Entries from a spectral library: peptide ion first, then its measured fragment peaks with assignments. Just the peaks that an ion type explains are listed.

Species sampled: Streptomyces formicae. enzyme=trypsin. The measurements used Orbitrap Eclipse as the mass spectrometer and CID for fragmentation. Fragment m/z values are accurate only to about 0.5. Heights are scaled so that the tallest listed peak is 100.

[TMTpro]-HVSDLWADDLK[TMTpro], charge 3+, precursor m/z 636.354
<372.2, 9> [b4++]
<428.7, 13> [b5++]
<451.2, 100> [y1]
<452.3, 30> [y1 isotope]
<522.3, 39> [b6++]
<557.3, 53> [b7++]
<564.4, 32> [y2]
<565.3, 15> [y2 isotope]
<610.3, 97> [b3-H2O]
<614.8, 19> [b8++]
<672.3, 41> [b9++]
<679.5, 22> [y3]
<715.4, 15> [a4]
<729.4, 73> [b10++]
<794.5, 40> [y4]
<856.5, 10> [b5]
<865.5, 28> [y5]
<866.5, 18> [y5 isotope]
Probability: 99%

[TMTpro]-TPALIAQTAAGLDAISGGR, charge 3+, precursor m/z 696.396
<289.1, 29> [y3]
<376.2, 31> [y4]
<489.3, 14> [y5]
<551.0, 41> [b8++]
<560.4, 15> [y6]
<577.3, 100> [b9-H2O++]
<586.3, 20> [b9++]
<621.9, 57> [b10++]
<650.3, 45> [b11++]
<675.3, 78> [y7]
<676.1, 14> [y7 isotope]
<687.3, 21> [b4]
<706.9, 18> [b12++]
<764.4, 8> [b13++]
<788.4, 12> [y8]
<800.0, 40> [b14++]
<800.5, 32> [b5]
<845.5, 53> [y9]
<846.4, 15> [y9 isotope]
<856.5, 66> [b15++]
<900.0, 67> [b16++]
<916.5, 29> [y10]
<917.4, 9> [y10 isotope]
<987.4, 14> [y11]
<988.4, 8> [y11 isotope]
Probability: 99%